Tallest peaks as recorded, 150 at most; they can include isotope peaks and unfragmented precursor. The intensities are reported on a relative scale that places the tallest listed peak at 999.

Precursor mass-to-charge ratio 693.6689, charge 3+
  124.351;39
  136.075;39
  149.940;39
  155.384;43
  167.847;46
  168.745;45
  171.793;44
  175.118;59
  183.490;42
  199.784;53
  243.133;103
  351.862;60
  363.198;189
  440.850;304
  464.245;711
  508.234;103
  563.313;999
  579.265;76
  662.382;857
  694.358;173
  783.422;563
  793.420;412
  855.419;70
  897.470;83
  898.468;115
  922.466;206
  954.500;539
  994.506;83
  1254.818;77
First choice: IEAEEQSLDAAEMVVTSTR
How sure: 90%
Modifications: none
Elemental formula: C85H143N23O35S
Calculated mass: 2077.9838 Da
Error: +0.5 ppm
Fragment annotation:
175.118,y1+
363.198,y3+
464.245,y4+
563.313,y5+
662.382,y6+
793.420,y7+
922.466,y8+
243.133,b2+

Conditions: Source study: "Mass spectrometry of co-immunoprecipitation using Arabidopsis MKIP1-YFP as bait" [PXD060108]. Sample species: Arabidopsis thaliana. Cleaved with trypsin. Acquired on Q Exactive. Multiply charged fragments may be listed at their singly charged m/z, since the data were charge-deconvoluted.